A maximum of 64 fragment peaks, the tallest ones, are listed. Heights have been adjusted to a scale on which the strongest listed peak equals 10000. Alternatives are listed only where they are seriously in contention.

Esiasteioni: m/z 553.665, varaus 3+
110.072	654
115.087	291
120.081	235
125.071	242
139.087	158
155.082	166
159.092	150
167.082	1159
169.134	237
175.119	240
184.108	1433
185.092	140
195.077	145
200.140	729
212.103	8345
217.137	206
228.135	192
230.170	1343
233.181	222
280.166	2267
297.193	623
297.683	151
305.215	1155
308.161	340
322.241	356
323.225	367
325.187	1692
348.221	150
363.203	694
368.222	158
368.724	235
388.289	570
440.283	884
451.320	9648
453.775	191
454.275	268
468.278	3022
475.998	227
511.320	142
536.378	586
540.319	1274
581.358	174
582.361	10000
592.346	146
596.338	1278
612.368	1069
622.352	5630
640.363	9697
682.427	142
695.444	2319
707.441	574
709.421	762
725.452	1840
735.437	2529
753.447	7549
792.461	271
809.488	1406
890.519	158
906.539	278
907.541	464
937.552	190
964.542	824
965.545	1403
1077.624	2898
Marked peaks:
  451.320 y1
  582.361 y2
  695.444 y3
  809.488 y4
  906.539 y5
  453.775 y5^2
  468.278 b1
  640.363 b3
  753.447 b4
  964.542 b6
  1077.624 b7
  792.461 y4-NH3
  622.352 b3-H2O
  735.437 b4-H2O
  440.283 a1
  511.320 a2
  612.368 a3
  725.452 a4
  184.108 PN-CO internal
  200.140 NI-CO internal
  212.103 PN internal
  228.135 NI internal
  325.187 LPN internal
  305.215 cleaved tag
Proposed peptide: [+304.2071]-YATLPNIMK[+304.2071]
Est. probability: 99%
Molecular formula: C64[13C]14H129N13[15N]4O19S | Calculated monoisotopic mass: 1657.9722 Da | Share of listed intensity explained: 79% | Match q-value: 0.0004 | Protein: Electron transfer flavoprotein subunit beta (ETFB, A0A9F2WDY6) | Position in protein: 194-202

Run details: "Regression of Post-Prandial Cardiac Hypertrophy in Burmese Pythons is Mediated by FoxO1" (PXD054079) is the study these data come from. Derived from Python bivittatus. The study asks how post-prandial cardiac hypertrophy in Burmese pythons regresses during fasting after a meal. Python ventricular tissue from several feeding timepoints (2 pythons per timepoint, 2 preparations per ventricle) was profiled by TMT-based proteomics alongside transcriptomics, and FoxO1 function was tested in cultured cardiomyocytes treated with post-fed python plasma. Recorded for this sample: material: heart ventricle tissue; mixed: pooled feeding timepoints (TMT multiplex). Protein cleavage by trypsin. The experiment used Q Exactive HF-X as its mass spectrometer. Peaks come from MaxQuant's processed lists, in which most multiply charged fragments are given as 1+.